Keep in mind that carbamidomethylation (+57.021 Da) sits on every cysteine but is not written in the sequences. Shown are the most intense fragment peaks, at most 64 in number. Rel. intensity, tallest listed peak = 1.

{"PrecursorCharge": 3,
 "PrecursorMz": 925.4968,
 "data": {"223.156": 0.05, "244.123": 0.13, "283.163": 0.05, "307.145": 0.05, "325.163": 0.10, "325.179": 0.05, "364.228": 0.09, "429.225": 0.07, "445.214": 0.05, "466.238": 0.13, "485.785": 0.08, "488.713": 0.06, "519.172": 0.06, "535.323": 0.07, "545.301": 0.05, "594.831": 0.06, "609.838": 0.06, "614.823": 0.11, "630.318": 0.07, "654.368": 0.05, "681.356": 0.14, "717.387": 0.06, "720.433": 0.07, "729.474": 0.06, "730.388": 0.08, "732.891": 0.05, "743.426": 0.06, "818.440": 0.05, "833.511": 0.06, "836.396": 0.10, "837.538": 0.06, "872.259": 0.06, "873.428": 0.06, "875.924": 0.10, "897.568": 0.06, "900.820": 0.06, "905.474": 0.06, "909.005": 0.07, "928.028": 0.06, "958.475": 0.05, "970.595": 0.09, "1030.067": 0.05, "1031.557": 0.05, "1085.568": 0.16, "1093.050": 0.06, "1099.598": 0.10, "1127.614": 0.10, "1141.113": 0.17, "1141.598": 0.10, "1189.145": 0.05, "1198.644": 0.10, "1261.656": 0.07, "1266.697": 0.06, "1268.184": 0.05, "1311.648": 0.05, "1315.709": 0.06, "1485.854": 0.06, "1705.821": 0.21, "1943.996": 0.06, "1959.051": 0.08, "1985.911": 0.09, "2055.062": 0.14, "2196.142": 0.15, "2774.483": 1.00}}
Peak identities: 720.433: y6; 833.511: y7 +L; 970.595: y8 +H; 485.785: y8 2+; 535.323: y9 2+ +V; 1315.709: y11 +MD; 1030.067: y19 2+; 2196.142: y20 +H; 466.238: b5; 730.388: b15 2+; 1705.821: b17 +MD; 2055.062: b20 +VHL; 1141.113: b22 2+ +LI; 1127.614: b12-H2O; 614.823: b13-H2O 2+; 1189.145: b23-NH3 2+
Rank 1: GGTHLLHTGLTGTNVMDVHLLILHPQ (prob. 0.90)
Molecular formula: C123H200N36O35S | Mass error: -0.4 ppm | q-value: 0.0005 | From protein: Glycerate kinase (Glyctk, Q8QZY2) | Precursor neutral mass: 2773.469 Da

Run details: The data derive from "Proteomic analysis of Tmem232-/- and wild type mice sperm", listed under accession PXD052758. The analysed material came from Mus musculus. The study asks how loss of the transmembrane protein TMEM232 causes immotile, malformed sperm and male infertility in mice. Sperm from caudal epididymides of three Tmem232 knockout and three wild-type adult mice were compared by TMT-labelled quantitative proteomics. Conditions of this sample: material: sperm from caudal epididymis; time: 8 weeks old; multiplexed genotypes: Tmem232 knockout and wild type. Digest: trypsin. Data were collected on timsTOF Pro. The software merged each recognised isotope cluster into one peak at charge 1.